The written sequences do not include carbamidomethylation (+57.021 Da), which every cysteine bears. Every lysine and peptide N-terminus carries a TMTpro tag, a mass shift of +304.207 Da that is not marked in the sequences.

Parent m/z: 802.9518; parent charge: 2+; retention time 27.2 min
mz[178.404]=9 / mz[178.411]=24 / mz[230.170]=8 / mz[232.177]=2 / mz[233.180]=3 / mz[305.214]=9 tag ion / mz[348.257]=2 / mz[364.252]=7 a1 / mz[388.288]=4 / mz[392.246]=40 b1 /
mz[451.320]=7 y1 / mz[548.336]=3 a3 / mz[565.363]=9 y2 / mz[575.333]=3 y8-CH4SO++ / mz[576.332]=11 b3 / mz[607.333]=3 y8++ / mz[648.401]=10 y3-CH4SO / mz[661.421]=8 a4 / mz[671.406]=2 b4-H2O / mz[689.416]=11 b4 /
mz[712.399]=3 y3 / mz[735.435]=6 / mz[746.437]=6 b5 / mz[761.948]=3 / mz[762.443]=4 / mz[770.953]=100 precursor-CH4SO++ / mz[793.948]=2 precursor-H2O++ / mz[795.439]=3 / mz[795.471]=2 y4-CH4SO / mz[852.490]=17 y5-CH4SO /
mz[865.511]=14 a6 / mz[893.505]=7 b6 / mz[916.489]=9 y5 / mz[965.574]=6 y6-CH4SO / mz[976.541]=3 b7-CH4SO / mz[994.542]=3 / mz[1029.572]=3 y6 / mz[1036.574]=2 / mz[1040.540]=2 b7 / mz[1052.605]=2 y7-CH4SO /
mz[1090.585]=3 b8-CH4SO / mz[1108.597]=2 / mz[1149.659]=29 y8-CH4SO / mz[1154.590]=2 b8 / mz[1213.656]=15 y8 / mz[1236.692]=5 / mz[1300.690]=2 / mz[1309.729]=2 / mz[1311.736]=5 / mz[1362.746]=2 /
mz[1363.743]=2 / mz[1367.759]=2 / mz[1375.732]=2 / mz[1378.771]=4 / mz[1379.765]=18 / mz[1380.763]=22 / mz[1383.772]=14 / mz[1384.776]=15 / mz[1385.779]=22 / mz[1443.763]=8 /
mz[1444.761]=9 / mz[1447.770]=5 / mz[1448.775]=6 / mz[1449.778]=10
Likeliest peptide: SPSIGFM[+15.9949]NK
Estimated confidence: 0.99
Could also be: none in contention
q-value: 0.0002
Order not shown by the fragments: P2-S3

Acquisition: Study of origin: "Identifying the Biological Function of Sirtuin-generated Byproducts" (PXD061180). Species sampled: Homo sapiens. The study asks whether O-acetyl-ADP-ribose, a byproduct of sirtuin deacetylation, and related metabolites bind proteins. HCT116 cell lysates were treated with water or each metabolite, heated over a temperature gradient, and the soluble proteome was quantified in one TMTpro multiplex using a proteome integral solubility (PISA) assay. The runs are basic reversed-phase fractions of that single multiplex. Recorded for this sample: strain: HCT116; material: cell lysate; extract: soluble fraction after 48-58 °C heat gradient; multiplexed treatments: water control, O-acetyl-ADP-ribose, ADP-ribose, nicotinamide, NAD, AMP (1 mM each). Digestion enzyme: trypsin. MS/MS on Orbitrap Fusion Lumos, fragmentation by HCD.